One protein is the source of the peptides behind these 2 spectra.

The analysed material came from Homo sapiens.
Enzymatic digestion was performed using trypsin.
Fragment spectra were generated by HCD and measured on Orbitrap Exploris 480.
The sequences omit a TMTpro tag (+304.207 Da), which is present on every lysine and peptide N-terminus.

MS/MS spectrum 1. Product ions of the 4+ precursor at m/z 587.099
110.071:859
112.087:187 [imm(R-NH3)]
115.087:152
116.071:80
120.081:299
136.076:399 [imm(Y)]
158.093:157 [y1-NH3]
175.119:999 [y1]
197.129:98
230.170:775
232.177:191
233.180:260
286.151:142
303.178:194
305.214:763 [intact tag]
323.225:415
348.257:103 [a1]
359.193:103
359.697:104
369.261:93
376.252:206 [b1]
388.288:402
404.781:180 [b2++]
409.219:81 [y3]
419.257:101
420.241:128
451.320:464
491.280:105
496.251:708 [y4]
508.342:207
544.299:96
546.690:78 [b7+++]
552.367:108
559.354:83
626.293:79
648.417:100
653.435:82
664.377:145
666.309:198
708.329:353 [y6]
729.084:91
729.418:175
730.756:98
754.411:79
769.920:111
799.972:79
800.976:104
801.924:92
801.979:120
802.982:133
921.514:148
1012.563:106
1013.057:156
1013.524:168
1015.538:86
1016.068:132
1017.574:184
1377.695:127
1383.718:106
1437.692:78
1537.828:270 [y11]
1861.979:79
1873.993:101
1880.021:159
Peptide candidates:
1. AKPVNSKPDSAYR: 99%

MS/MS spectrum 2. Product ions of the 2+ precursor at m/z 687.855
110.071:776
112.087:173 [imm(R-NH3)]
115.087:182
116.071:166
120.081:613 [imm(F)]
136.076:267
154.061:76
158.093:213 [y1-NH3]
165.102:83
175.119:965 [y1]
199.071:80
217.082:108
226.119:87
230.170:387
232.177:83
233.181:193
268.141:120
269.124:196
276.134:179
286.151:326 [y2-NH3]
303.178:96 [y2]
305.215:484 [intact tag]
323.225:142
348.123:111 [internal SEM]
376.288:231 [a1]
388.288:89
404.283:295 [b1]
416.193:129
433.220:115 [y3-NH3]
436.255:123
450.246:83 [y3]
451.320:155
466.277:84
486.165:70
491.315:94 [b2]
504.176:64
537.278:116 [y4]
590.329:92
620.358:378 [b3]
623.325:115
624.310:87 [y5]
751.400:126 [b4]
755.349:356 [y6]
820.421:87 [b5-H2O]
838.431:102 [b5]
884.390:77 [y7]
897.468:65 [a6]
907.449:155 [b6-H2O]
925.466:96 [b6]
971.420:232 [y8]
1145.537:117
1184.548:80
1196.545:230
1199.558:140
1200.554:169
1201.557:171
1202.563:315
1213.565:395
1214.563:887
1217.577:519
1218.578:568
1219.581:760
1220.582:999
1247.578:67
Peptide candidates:
1. VSEMSSFQR: 99%

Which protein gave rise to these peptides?
Fatty acid CoA ligase Acsl3 (ACSL3, O95573).

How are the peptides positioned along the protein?
AKPVNSKPDSAYR (57-69), VSEMSSFQR (398-406).

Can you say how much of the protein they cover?
22/720 residues (3%).